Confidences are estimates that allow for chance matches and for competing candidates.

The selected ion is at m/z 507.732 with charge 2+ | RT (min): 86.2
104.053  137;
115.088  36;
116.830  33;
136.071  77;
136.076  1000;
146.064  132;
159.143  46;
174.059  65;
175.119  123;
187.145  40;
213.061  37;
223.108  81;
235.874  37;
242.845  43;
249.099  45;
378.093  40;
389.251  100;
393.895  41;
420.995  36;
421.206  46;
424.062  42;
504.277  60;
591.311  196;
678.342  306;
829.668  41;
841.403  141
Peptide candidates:
1. [+42.0106]-MYSSDTIR (99%)
Molecular formula: C42H67N11O16S | Matched intensity: 77% | Bond coverage: 6 of 7 | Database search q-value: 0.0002 | From protein: BMA-IFB-1, isoform c (Bma-ifb-1, A0A1P6BX56) | Position in protein: 2-9 | Order not fixed by the main ion series: T6-I7
Matched peaks:
104.053,M immonium
136.076,Y immonium
146.064,a1
174.059,b1
175.119,y1
389.251,y3
421.206,y7(2+)
504.277,y4
591.311,y5
678.342,y6
841.403,y7

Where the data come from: Sample species: Brugia malayi. Protein digestion was performed with trypsin. The peptides were measured on Q Exactive.